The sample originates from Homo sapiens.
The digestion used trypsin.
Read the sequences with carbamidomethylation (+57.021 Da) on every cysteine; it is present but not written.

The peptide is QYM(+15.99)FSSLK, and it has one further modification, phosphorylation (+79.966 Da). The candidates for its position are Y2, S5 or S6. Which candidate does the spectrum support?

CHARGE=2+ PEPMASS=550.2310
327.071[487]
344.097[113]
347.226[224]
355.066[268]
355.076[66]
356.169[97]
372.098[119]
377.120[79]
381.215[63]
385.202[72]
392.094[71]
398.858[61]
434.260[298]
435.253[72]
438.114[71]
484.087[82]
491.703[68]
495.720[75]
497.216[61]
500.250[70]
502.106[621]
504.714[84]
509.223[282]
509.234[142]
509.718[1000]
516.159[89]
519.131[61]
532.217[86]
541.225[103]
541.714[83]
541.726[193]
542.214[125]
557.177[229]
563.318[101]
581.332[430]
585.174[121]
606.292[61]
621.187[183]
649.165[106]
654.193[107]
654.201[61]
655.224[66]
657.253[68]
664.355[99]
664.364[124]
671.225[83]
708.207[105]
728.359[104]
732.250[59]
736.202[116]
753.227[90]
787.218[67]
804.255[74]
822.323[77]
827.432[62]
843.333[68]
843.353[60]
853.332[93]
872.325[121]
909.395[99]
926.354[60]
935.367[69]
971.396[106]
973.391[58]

What is seen for b2 at 372.098, y4 at 434.260 and y5 at 581.332 fits Y2 and does not fit S5. A modification at Y2 accounts for y3 at 347.226, y4 at 434.260 and y5 at 581.332, whereas one at S6 does not. The modification is placed on Y2, which gives QY(+79.97)M(+15.99)FSSLK.

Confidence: almost certain, 99%
What each peak is:
a2: 344.097
y3: 347.226
b2-NH3: 355.066
y6-NH3^2: 356.169
b2: 372.098
y4: 434.260
b3-NH3: 502.106
b3: 519.131
precursor-H2O^2: 541.225
precursor-NH3^2: 541.714
y5-H2O: 563.318
y5: 581.332
b4-NH3: 649.165
y6-CH4SO: 664.364
y6: 728.359
b5-NH3: 736.202
b5: 753.227
y7: 971.396